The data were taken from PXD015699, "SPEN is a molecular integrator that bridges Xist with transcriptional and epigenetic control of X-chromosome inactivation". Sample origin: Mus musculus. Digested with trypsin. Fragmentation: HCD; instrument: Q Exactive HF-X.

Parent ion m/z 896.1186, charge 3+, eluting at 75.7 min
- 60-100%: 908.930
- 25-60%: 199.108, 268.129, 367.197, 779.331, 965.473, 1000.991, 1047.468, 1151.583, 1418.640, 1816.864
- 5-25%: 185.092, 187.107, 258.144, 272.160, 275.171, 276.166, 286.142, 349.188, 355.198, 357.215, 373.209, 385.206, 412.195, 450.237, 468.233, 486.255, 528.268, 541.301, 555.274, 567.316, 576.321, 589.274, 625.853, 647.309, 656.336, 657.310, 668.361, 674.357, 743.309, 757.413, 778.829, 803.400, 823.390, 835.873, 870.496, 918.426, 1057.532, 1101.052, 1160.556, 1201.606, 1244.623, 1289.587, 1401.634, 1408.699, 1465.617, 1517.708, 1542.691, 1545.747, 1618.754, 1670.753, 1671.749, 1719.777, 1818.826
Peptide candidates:
1) TPSVTSLALPTTVEELEDEGARDQK - 0.99
Mods: none; Calculated monoisotopic mass: 2685.3345 Da; Share of listed intensity explained: 74%; Cleavages seen: 18 of 24; Protein: U3 small nucleolar RNA-associated protein 14 homolog A (Utp14a, Q640M1); Order not fixed by the main ion series: T1-P2, P10-T11, G20-D23, Q24-K25
Annotation: {"y2": 275.171, "y6": 674.357, "y7": 803.400, "y8": 918.426, "y9": 1047.468, "y10": 1160.556, "y11": 1289.587, "y12": 1418.640, "y13": 1517.708, "y14": 1618.754, "y16": 1816.864, "y16^2": 908.930, "y17^2": 965.473, "y18^2": 1000.991, "y19^2": 1057.532, "y20^2": 1101.052, "y21^2": 1151.583, "y23^2": 1244.623, "b2": 199.108, "b3": 286.142, "b4": 385.206, "b5": 486.255, "b8": 757.413, "b9": 870.496, "b3-H2O": 268.129, "b4-H2O": 367.197, "b6-H2O": 555.274, "b7-H2O": 668.361, "a3": 258.144, "a4": 357.215, "int PS": 185.092, "int SV": 187.107, "int SLA": 272.160, "int TSLA": 373.209, "int PTTVE": 528.268, "int PTTVEE": 657.310}